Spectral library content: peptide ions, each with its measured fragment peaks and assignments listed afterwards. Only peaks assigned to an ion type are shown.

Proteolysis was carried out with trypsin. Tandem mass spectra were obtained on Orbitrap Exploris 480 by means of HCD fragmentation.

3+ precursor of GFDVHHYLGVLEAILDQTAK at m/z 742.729
* 120.082 -> 14 <Imm-F>
* 129.103 -> 17 <y1-H2O>
* 130.088 -> 8 <y1-NH3>
* 136.077 -> 9 <Imm-Y>
* 215.140 -> 8 <int LE-CO>
* 243.136 -> 17 <int LE>
* 314.173 -> 12 <int LEA>
* 319.199 -> 8 <y3>
* 430.233 -> 10 <y4-NH3>
* 447.259 -> 19 <y4>
* 471.240 -> 15 <int HYLG>
* 485.237 -> 21 <b8++>
* 513.747 -> 100 <b9++>
* 562.284 -> 49 <y5>
* 563.282 -> 92 <b10++>
* 619.824 -> 26 <b11++>
* 675.370 -> 85 <y6>
* 684.341 -> 37 <b12++>
* 693.318 -> 23 <b6>
* 719.863 -> 32 <b13++>
* 788.455 -> 57 <y7>
* 856.379 -> 16 <b7>
* 859.499 -> 62 <y8>
* 969.468 -> 21 <b8>
* 970.519 -> 17 <y9-H2O>
* 988.534 -> 65 <y9>
* 1026.489 -> 42 <b9>
* 1101.625 -> 18 <y10>
* 1125.558 -> 45 <b10>
* 1257.709 -> 11 <y12>
Est. probability: 99%